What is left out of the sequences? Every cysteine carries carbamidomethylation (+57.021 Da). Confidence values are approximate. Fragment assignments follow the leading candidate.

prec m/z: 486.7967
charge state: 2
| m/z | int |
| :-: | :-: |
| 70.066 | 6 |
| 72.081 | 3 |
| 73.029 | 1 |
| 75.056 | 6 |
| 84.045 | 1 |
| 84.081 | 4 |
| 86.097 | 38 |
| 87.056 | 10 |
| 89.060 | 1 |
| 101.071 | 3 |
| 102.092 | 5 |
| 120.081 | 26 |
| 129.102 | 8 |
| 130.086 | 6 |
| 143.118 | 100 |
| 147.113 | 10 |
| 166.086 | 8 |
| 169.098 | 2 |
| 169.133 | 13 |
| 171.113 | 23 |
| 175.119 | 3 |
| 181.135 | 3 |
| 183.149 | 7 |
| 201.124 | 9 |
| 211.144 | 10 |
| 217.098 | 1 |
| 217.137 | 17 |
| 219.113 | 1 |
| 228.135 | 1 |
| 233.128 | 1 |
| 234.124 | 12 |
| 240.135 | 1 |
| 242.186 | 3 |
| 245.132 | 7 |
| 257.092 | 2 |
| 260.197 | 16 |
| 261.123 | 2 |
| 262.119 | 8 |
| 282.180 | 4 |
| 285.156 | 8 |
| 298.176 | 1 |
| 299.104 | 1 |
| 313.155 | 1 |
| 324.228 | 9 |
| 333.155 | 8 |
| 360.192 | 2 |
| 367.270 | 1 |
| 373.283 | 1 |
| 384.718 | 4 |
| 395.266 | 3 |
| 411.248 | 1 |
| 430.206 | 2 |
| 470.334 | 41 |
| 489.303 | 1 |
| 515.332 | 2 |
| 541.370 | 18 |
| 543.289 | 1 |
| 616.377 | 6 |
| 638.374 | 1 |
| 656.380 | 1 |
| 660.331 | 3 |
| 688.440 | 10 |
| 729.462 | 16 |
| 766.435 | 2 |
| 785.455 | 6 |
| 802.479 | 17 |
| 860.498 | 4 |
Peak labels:
147.113,y1
260.197,y2
373.283,y3
470.334,y4
541.370,y5
688.440,y6
802.479,y7
171.113,b2
285.156,b3
129.102,y1-H2O
130.086,y1-NH3
242.186,y2-H2O
785.455,y7-NH3
143.118,a2
169.098,int(AP)
183.149,int(PI-CO)
211.144,int(PI)
219.113,int(FA)
228.135,int(IN)
234.124,int(NF-CO)
262.119,int(NF)
282.180,int(API)
324.228,int(PIL)
333.155,int(NFA)
395.266,int(APIL)
430.206,int(NFAP)
70.066,P immonium
84.081,K-NH3 immonium
86.097,L/I immonium
87.056,N immonium
120.081,F immonium
Candidate: GINFAPILK (confident)
PTMs: none | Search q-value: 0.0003 | Protein: Transaminated amino acid decarboxylase (ARO10, Q06408) | Residues: 373-381 | Precursor neutral mass: 971.579 Da

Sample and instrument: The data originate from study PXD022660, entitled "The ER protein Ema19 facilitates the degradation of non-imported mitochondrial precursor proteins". Species listed for the study: Chlamydomonas reinhardtii and Saccharomyces cerevisiae. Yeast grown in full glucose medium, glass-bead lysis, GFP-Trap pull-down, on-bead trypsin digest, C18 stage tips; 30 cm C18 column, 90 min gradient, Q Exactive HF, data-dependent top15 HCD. Sample conditions: material: cell lysate; medium: full medium with 2% glucose; extract: GFP-Trap co-immunoprecipitation, on-bead tryptic digest. Digested with trypsin. Instrument | Q Exactive HF. Peaks come from MaxQuant's processed lists, in which most multiply charged fragments are given as 1+.